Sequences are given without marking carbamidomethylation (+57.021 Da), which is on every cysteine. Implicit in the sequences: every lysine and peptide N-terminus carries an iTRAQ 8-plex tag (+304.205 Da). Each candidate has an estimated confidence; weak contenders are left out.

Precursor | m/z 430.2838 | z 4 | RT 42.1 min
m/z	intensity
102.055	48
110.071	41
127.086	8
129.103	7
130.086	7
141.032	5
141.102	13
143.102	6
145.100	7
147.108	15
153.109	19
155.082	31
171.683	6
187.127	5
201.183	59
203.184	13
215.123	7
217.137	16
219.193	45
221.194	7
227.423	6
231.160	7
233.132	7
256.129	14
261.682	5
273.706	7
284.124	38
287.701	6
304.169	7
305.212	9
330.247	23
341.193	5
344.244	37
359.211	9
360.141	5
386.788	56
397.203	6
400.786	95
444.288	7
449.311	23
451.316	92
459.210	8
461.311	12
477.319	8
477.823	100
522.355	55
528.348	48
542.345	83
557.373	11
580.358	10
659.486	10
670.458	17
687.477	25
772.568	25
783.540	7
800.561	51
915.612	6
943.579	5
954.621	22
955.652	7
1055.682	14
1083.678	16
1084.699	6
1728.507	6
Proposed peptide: RLLLPGELAK
Reliability: very strong, 99%
Next best: none in contention
Mods: only the fixed ones; Calculated mass: 1717.1075 Da; Share of listed intensity explained: 60%; Backbone bonds with an ion: 9 of 9; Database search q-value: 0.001; Measured neutral mass: 1717.106 Da; Peptide ends: one end was not made by the enzyme; Order taken from the database: none
Fragment annotation:
451.32 y1
522.36 y2
261.68 y2++
461.31 b1
231.16 b1++
287.70 b2++
687.48 b3
344.24 b3++
800.56 b4
400.79 b4++
449.31 b5++
477.82 b6++
1083.68 b7
542.35 b7++
557.37 b2-NH3
670.46 b3-NH3
783.54 b4-NH3
659.49 a3
772.57 a4
1055.68 a7
127.09 PG-CO internal
155.08 PG internal
284.12 PGE internal
102.06 imm. E
305.21 intact tag

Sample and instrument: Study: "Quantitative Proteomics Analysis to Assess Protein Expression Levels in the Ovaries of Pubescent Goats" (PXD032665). The material is from Capra hircus. Digested with trypsin. The peptides were measured on Q Exactive HF.